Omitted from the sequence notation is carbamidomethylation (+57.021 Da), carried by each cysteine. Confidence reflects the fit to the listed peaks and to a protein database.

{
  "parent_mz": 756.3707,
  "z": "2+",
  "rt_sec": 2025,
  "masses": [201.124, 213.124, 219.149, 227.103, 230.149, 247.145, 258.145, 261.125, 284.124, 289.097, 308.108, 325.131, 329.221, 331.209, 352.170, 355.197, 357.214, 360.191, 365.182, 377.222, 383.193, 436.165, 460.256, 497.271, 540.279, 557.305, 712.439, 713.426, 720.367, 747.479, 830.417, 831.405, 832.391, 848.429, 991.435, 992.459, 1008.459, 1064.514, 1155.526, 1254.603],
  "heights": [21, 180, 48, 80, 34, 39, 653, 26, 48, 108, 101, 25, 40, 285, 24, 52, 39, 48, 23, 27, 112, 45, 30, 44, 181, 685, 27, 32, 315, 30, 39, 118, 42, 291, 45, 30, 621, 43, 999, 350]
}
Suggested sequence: TGVVFCQYPEGVR
Certainty: 99%
Calculated monoisotopic mass: 1510.7238 Da; Error: +2.0 ppm; Matched intensity: 89%; Cleavages seen: 8 of 12; Order not shown by the fragments: T1-V3, G11-R13
Matched peaks: int(VF-CO) (219.15), int(PE) (227.10), a3 (230.15), int(VF) (247.15), b3 (258.15), int(YP) (261.13), int(PEG) (284.12), int(CQ) (289.10), int(FC) (308.11), a4 (329.22), y3 (331.21), b4 (357.21), int(PEGV) (383.19), int(FCQ) (436.17), y4 (460.26), y5-NH3 (540.28), y5 (557.31), y6 (720.37), y7-H2O (830.42), y7-NH3 (831.41), y7 (848.43), y8-NH3 (991.44), y8 (1008.46), y9 (1155.53), y10 (1254.60)

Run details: Sample conditions: organism: Escherichia coli prey with Bdellovibrio bacteriovorus predator; strain: B. bacteriovorus HD100 Δbd0875 on E. coli S17-1; material: empty bdelloplasts enriched by Percoll gradient; genotype: predator deletion of bd0875 (MIDAS adhesin). Digestion protease: trypsin. Peptides were fragmented with HCD and the spectra were recorded on Q Exactive.